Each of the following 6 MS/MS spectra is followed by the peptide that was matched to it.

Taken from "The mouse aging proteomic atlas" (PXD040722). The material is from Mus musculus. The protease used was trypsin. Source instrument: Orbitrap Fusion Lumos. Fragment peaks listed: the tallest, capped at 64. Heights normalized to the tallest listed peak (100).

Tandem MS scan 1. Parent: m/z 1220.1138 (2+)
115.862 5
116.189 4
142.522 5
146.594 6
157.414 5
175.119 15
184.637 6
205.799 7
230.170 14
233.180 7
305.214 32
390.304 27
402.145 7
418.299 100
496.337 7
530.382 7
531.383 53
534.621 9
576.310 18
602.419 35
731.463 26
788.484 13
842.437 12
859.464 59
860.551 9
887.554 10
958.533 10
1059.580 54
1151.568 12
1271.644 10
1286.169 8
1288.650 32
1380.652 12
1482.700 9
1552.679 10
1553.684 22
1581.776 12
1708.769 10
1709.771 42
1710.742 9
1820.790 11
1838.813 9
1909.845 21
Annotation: 175.119 [y1 +R], 576.310 [y5], 859.464 [y8 +PSV], 958.533 [y9 +V], 1059.580 [y10 +T], 1288.650 [y12 +ND], 1552.679 [y14 +C[+45.9877]D], 1708.769 [y16 +GV], 418.299 [b1 +[+304.2071]-L], 531.383 [b2 +L], 602.419 [b3 +A], 731.463 [b4 +E], 788.484 [b5 +G], 887.554 [b6 +V], 1151.568 [b8 +C[+45.9877]D], 1380.652 [b10 +ND], 842.437 [y8-NH3], 1820.790 [y17-NH3], 390.304 [a1], 305.214 [whole tag]
Peptide: [+304.2071]-LLAEGVC[+45.9877]DNDTVPSVSSINR
ID confidence: highly likely, 90%

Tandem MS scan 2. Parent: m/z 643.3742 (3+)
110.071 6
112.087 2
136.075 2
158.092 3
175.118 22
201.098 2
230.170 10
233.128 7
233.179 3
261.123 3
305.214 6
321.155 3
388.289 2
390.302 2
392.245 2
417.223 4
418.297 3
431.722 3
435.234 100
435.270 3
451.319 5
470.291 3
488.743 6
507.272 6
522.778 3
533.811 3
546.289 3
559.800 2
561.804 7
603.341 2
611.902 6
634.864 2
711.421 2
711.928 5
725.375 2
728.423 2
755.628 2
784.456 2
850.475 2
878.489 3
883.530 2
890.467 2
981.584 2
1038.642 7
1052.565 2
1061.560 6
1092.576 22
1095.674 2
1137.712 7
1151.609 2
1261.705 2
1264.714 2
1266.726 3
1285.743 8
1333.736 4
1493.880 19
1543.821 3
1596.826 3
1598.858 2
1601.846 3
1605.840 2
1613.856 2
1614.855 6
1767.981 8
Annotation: 175.118 [y1 +R], 435.234 [y3 +PY], 890.467 [y7], 711.421 [y9^2+ +K(tmtpro)V], 392.245 [b1 +(tmtpro)-S], 507.272 [b2 +D], 470.291 [b3^2+ +K(tmtpro)], 1038.642 [b4 +V], 1137.712 [b5 +V], 1493.880 [b8 +IQD], 158.092 [y1-NH3], 321.155 [y2-NH3], 417.223 [y3-H2O], 233.128 [int. PY-CO], 261.123 [int. PY], 112.087 [imm R-NH3], 136.075 [imm Y], 305.214 [whole tag]
Peptide: (tmtpro)-SDK(tmtpro)VVIQDPYR
ID confidence: almost certain, 99%

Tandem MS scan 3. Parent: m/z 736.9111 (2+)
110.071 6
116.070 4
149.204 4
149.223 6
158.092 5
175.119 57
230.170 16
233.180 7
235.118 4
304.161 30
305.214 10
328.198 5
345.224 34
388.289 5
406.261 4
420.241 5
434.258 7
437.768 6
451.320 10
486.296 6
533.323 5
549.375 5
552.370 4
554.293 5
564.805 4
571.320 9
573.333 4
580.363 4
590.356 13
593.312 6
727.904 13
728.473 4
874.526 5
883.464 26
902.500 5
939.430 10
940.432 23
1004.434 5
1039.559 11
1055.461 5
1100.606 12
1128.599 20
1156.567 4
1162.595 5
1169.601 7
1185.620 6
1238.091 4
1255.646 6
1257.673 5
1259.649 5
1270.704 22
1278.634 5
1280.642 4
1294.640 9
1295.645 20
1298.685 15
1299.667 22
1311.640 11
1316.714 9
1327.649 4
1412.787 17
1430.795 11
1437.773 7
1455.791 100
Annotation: 175.119 [y1 +R], 345.224 [y3 +GL], 571.320 [y5 +PE], 883.464 [y8 +PSQ], 1039.559 [y9 +R], 434.258 [b1 +(tmtpro)-E], 590.356 [b2 +R], 902.500 [b5 +PSQ], 1128.599 [b7 +PE], 564.805 [b7^2+], 1185.620 [b8 +G], 593.312 [b8^2+], 158.092 [y1-NH3], 328.198 [y3-NH3], 554.293 [y5-NH3], 573.333 [b2-NH3], 406.261 [a1], 1100.606 [a7], 727.904 [prec-H2O^2+], 305.214 [whole tag]
Peptide: (tmtpro)-ERPSQPEGLR
ID confidence: almost certain, 99%

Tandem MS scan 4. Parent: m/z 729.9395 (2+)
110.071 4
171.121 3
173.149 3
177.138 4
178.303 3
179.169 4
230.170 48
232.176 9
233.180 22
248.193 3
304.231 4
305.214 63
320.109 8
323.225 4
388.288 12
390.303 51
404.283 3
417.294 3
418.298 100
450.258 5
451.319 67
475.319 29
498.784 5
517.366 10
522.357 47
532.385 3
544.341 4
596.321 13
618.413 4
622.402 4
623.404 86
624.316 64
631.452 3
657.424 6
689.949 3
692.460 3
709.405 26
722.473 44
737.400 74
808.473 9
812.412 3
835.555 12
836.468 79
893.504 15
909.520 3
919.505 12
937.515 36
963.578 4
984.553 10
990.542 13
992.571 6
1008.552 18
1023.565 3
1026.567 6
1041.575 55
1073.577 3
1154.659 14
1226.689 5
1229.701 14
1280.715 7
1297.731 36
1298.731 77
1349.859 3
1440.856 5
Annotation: 451.319 [y1 +K[+304.2071]], 522.357 [y2 +A], 623.404 [y3 +T], 722.473 [y4 +V], 835.555 [y5 +I], 984.553 [y6 +C[+45.9877]], 1041.575 [y7 +G], 418.298 [b1 +[+304.2071]-I], 475.319 [b2 +G], 624.316 [b3 +C[+45.9877]], 737.400 [b4 +I], 836.468 [b5 +V], 937.515 [b6 +T], 1008.552 [b7 +A], 1023.565 [y7-H2O], 919.505 [b6-H2O], 990.542 [b7-H2O], 390.303 [a1], 596.321 [a3], 709.405 [a4], 808.473 [a5], 909.520 [a6], 320.109 [int. GC[+45.9877]I], 305.214 [whole tag]
Peptide: [+304.2071]-IGC[+45.9877]IVTAK[+304.2071]
ID confidence: highly likely, 90%

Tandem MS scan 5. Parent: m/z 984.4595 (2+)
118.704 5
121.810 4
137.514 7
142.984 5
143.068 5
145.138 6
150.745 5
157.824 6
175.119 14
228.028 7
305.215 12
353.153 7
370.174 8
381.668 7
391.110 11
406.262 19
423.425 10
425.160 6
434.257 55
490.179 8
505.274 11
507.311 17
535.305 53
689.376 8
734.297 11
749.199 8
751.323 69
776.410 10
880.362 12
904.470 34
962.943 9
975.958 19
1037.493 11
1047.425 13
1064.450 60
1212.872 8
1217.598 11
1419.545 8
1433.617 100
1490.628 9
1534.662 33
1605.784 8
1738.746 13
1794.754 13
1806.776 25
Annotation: 175.119 [y1 +R], 505.274 [y5], 751.323 [y7 +PC[+45.9877]], 880.362 [y8 +E], 1064.450 [y10 +PS], 1433.617 [y14], 1534.662 [y15 +T], 434.257 [b1 +[+304.2071]-E], 535.305 [b2 +T], 689.376 [b4 +PG], 776.410 [b5 +S], 904.470 [b6 +Q], 1217.598 [b9 +PSE], 734.297 [y7-NH3], 1047.425 [y10-NH3], 406.262 [a1], 507.311 [a2], 370.174 [int. PGSQ], 391.110 [int. PC[+45.9877]SG], 490.179 [int. PC[+45.9877]SGV], 305.215 [whole tag]
Peptide: [+304.2071]-ETPGSQPSEPC[+45.9877]SGVSR
ID confidence: highly likely, 90%

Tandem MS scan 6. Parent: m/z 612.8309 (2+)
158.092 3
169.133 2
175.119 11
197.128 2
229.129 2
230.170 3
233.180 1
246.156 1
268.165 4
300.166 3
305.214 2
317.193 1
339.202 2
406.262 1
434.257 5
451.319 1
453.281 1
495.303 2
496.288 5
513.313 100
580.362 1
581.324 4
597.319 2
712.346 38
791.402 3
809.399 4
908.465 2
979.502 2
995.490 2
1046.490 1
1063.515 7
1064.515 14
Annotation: 175.119 [y1 +R], 246.156 [y2 +A], 317.193 [y3 +A], 513.313 [y5 +PV], 791.402 [y7 +YD], 434.257 [b1 +(tmtpro)-E], 597.319 [b2 +Y], 712.346 [b3 +D], 809.399 [b4 +P], 908.465 [b5 +V], 979.502 [b6 +A], 158.092 [y1-NH3], 229.129 [y2-NH3], 300.166 [y3-NH3], 496.288 [y5-NH3], 406.262 [a1], 169.133 [int. PV-CO], 197.128 [int. PV], 268.165 [int. PVA], 339.202 [int. PVAA], 305.214 [whole tag]
Peptide: (tmtpro)-EYDPVAAR
ID confidence: almost certain, 99%